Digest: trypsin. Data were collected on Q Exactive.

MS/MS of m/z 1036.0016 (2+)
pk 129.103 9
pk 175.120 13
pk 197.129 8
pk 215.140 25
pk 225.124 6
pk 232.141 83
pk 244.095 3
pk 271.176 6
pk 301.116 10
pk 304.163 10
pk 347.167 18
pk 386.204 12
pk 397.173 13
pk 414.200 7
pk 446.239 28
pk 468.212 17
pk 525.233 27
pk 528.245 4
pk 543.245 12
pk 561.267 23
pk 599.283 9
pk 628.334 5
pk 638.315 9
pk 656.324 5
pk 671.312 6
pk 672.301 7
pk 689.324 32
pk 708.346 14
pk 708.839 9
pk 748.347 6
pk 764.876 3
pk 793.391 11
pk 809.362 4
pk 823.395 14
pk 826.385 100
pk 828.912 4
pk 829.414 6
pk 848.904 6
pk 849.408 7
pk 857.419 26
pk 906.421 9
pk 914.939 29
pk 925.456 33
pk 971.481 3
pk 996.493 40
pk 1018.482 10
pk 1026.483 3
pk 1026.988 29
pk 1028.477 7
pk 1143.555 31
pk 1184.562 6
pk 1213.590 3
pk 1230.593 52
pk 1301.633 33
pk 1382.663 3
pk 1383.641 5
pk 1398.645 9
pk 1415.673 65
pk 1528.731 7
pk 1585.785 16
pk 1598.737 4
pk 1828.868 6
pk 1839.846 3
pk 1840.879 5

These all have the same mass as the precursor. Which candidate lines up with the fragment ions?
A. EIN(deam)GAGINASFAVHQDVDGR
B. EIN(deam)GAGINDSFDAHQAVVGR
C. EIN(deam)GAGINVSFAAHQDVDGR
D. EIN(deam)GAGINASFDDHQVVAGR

A, that is, EIN(deam)GAGINASFAVHQDVDGR. b and y ions matched to peaks: 26 for A, 17 for B, 23 for C and 20 for D.

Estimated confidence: 99%
Identified fragments: 175.12 y1 | 215.14 a2 | 225.12 b2-H2O | 232.14 y2 | 244.10 internal-QD | 301.12 internal-N(deam)GAG | 347.17 y3 | 386.20 internal-INAS | 397.17 b4-H2O | 446.24 y4 | 468.21 b5-H2O | 525.23 b6-H2O | 543.25 b6 | 561.27 y5 | 628.33 a7 | 638.32 b7-H2O | 656.32 b7 | 671.31 y6-H2O | 672.30 y6-NH3 | 689.32 y6 | 708.35 y13++ | 764.88 y14++ | 793.39 y15++ | 809.36 y7-NH3 | 823.40 b9-H2O | 826.39 y7 | 828.91 y16++ | 829.41 y16++ isotope | 848.90 y17-NH3++ | 849.41 y17-NH3++ isotope | 857.42 y17++ | 906.42 y18-NH3++ | 914.94 y18++ | 925.46 y8 | 971.48 y19++ | 996.49 y9 | 1026.99 prec-H2O++ | 1143.56 y10 | 1230.59 y11 | 1301.63 y12 | 1382.66 b14 | 1398.65 y13-NH3 | 1415.67 y13 | 1585.79 y15 | 1828.87 y18 | 1839.85 b18